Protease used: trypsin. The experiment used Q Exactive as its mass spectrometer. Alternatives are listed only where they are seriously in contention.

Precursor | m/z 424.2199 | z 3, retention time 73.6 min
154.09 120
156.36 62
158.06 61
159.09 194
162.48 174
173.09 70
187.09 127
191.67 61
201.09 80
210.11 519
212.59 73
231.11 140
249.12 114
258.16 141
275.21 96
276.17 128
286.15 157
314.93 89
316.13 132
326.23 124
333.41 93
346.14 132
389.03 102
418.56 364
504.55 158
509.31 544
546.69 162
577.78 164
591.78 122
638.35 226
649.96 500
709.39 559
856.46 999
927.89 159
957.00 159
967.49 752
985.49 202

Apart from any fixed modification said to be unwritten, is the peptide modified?
None to report.

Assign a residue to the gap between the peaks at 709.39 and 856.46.
The two peaks differ by 147.07; this matches phenylalanine (F), residue mass 147.07.

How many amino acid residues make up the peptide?
It contains 10 residues.

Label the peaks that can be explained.
275.21 y2, 509.31 y4, 638.35 y5, 709.39 y6, 856.46 y7, 985.49 y8, 286.15 b2, 967.49 y8-H2O, 577.78 y9-NH3++, 258.16 a2, 173.09 int AE-CO, 201.09 int AE, 276.17 int FK, 316.13 int WE, 159.09 Imm-W

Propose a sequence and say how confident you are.
1. VWEFAESFKK - very high

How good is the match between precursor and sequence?
Taking 424.2204 as the calculated m/z, the error equals -1.2 ppm.

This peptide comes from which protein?
Dehydrogenase/reductase SDR family member 12-like (LOC113114722, A0A6P6QVM7, Carassius auratus), residues 106 to 115; number of other genes with the same peptide: 2.

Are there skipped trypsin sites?
1 skipped, after K9.